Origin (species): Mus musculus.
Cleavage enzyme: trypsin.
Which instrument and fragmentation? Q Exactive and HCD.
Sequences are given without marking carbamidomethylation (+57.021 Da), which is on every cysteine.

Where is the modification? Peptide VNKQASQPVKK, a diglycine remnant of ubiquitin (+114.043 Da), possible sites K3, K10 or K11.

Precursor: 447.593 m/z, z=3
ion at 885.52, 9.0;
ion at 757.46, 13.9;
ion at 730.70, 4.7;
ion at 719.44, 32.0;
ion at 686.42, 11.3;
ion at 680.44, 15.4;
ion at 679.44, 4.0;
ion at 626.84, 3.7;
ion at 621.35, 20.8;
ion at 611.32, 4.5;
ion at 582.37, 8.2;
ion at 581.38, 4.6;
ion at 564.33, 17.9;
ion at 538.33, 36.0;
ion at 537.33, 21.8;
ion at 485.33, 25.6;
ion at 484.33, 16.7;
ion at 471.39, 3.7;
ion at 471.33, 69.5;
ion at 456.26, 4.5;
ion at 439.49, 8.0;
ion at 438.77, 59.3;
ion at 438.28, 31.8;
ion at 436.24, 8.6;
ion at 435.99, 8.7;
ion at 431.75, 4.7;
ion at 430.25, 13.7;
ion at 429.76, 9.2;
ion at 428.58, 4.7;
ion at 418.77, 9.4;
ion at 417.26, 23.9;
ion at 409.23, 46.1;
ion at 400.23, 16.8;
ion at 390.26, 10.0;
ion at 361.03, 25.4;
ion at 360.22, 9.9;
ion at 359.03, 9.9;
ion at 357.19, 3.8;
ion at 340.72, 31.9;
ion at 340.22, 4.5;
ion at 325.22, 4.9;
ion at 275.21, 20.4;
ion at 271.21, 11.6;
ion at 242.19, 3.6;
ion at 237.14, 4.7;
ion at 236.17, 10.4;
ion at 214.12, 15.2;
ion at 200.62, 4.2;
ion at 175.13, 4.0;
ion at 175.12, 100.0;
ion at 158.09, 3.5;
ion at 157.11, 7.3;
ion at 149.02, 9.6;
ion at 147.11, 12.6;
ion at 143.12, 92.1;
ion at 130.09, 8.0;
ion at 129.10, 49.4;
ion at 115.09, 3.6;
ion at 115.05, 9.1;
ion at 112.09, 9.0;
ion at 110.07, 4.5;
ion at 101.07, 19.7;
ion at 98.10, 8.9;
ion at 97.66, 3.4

A modification at K3 accounts for y2 at 275.21, y4 at 471.33 and y7 at 757.46, whereas one at K10 does not. There is a fit between y2 at 275.21, y4 at 471.33 and y7 at 757.46 and K3, and none between y2 at 275.21, y4 at 471.33 and y7 at 757.46 and K11. Site assignment: K3 (VNK(gg)QASQPVKK).

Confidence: 99%
Annotation: 147.11 y1; 275.21 y2; 471.33 y4; 236.17 y4++; 686.42 y6; 757.46 y7; 885.52 y8; 564.33 y9++; 621.35 y10++; 214.12 b2; 456.26 b3; 129.10 y1-H2O; 130.09 y1-NH3; 582.37 y5-NH3; 325.22 int PVK; 101.07 imm(Q)